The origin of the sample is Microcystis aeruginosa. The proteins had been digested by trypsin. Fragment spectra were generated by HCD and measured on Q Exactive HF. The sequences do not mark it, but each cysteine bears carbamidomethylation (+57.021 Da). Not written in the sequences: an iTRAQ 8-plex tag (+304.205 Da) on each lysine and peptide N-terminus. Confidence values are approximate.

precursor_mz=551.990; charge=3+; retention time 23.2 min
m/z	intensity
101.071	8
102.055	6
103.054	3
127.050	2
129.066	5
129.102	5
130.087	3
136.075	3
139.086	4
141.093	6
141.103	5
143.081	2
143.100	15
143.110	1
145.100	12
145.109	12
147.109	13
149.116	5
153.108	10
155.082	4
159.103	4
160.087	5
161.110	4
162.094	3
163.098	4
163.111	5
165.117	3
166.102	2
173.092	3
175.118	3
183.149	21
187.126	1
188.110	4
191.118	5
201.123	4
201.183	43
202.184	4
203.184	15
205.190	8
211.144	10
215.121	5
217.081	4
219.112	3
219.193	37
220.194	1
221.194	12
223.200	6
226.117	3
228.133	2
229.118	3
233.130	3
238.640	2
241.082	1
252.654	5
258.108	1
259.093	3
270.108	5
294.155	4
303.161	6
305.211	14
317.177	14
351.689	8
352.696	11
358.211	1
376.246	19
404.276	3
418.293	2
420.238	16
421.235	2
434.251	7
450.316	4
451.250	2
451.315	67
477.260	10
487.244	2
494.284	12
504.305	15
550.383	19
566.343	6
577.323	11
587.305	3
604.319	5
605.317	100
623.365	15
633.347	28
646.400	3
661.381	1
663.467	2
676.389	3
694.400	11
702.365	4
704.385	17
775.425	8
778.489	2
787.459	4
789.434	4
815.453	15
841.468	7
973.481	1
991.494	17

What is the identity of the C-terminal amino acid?
Lysine (K)

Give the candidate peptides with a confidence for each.
* AQEAATDLVK, 0.99

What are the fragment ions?
101.071 -> imm. Q, 102.055 -> imm. E, 305.211 -> tag ion, 376.246 -> b1, 451.315 -> y1, 504.305 -> b2, 550.383 -> y2, 633.347 -> b3, 663.467 -> y3, 676.389 -> a4, 704.385 -> b4, 775.425 -> b5, 778.489 -> y4, 973.481 -> b7-H2O, 991.494 -> b7